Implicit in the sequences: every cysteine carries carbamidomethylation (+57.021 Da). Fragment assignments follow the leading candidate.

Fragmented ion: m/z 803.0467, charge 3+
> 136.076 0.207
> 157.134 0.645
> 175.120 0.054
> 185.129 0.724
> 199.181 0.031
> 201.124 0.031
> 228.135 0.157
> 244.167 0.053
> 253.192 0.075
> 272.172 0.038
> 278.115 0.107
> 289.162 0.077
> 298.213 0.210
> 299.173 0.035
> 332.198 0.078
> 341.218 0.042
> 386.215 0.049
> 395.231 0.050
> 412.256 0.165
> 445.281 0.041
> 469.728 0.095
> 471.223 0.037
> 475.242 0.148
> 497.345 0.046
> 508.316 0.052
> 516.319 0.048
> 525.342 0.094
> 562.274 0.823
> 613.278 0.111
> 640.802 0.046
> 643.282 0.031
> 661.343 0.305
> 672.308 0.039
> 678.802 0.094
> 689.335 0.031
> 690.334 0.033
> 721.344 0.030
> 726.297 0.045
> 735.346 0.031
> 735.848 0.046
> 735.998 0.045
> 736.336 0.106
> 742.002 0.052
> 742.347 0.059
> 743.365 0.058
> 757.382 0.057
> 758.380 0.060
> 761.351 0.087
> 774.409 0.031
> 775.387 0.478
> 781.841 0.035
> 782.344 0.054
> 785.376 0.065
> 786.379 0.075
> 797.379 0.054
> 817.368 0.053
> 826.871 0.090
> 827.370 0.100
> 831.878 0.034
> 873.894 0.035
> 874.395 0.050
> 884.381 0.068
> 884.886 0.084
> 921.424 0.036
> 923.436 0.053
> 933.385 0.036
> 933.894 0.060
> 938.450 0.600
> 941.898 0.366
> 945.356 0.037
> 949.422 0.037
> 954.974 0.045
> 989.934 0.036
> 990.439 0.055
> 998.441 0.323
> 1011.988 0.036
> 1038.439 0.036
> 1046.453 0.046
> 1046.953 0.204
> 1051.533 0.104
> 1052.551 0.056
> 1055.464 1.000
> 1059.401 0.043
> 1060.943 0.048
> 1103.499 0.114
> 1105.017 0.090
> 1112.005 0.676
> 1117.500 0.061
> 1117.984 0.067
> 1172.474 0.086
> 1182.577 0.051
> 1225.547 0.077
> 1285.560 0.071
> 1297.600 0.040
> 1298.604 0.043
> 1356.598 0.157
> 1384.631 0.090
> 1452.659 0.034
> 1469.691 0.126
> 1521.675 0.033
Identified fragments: immonium Y at 136.076, a2 at 157.134, y1 at 175.120, b2 at 185.129, IN internal at 228.135, YN internal at 278.115, y2 at 289.162, b3 at 298.213, LIN internal at 341.218, b4-NH3 at 395.231, b4 at 412.256, y7(2+) at 469.728, y3 at 475.242, a5 at 497.345, b5-NH3 at 508.316, b5 at 525.342, y4 at 562.274, b11(2+) at 613.278, y5 at 661.343, b12(2+) at 678.802, b13(2+) at 735.346, b13(2+) iso1 at 735.848, y6-H2O at 757.382, y12(2+) at 761.351, y6 at 775.387, p-NH3(3+) at 797.379, y13(2+) at 826.871, y13(2+) iso1 at 827.370, b15(2+) at 873.894, b15(2+) iso1 at 874.395, y14(2+) at 884.381, y14(2+) iso1 at 884.886, y7-NH3 at 921.424, b16(2+) at 923.436, y15-NH3(2+) at 933.385, y15-NH3(2+) iso1 at 933.894, y7 at 938.450, y15(2+) at 941.898, y16-NH3(2+) at 989.934, y16-NH3(2+) iso1 at 990.439, y16(2+) at 998.441, y17-H2O(2+) at 1046.453, y17-NH3(2+) at 1046.953, y8 at 1051.533, y17(2+) at 1055.464, y18-NH3(2+) at 1103.499, y18(2+) at 1112.005, y9 at 1182.577, b11 at 1225.547, y10 at 1297.600, y10 iso1 at 1298.604, b12 at 1356.598, y11 at 1384.631, b13-NH3 at 1452.659, b13 at 1469.691
Best candidate: ALINLDDMHSDMIYNVSWNR (prob. 0.99)
Modifications: none | Chemical formula: C104H159N29O33S2 | Calculated mass: 2406.1097 Da | Backbone bonds with an ion: 18 of 19 | Taxon: Homo sapiens | Precursor neutral mass: 2406.118 Da | Order taken from the database: A1-L2

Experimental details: Organism: Homo sapiens. Fragment ions were generated by HCD.